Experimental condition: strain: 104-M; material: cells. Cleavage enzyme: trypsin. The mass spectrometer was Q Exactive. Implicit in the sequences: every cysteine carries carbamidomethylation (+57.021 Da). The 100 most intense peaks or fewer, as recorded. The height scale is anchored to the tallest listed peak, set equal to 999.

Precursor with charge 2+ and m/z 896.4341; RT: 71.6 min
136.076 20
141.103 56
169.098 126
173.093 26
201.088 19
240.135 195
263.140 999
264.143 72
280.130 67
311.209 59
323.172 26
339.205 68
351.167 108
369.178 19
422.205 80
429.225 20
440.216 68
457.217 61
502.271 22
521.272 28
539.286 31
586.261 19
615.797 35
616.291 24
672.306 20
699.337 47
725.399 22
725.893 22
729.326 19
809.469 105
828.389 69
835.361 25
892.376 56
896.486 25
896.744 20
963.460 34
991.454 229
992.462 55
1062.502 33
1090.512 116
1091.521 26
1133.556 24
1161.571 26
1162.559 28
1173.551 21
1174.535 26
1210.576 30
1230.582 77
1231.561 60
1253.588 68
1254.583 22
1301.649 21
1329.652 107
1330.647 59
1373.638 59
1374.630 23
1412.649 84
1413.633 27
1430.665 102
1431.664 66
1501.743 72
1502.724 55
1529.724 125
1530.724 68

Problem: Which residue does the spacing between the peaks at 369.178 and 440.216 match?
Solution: The spacing of 71.038 matches alanine (A), whose residue mass is 71.037.

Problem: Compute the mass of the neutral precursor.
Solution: 1790.854 Da, calculated as (m/z − 1.00728) × 2.

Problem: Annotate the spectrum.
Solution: 263.140 y2+, 1090.512 y9+, 1253.588 y10+, 201.088 b2+, 369.178 b4+, 440.216 b5+, 539.286 b6+, 1210.576 b11+, 1373.638 b12+, 1430.665 b13+, 1529.724 b14+, 280.130 b3-H2O+, 351.167 b4-H2O+, 422.205 b5-H2O+, 521.272 b6-H2O+, 1412.649 b13-H2O+, 173.093 a2+, 1501.743 a14+, 141.103 internal AP-CO, 169.098 internal AP, 240.135 internal APA, 339.205 internal PAAV, 457.217 internal HYGV, 502.271 internal PAAVY, 136.076 Y immonium, 264.143 y2+ 13C, 1091.521 y9+ 13C, 1254.583 y10+ 13C, 1374.630 b12+ 13C, 1431.664 b13+ 13C, 1530.724 b14+ 13C

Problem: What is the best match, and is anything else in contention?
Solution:
1. EAPAAVYELEHYGVPF (confidence 99%)

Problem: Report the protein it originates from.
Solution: Succinate dehydrogenase flavoprotein subunit (sdhA, Q57AZ4), residues 106 to 121.

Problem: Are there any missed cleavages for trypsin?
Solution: There are none.

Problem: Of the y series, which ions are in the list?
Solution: y2, y9 and y10.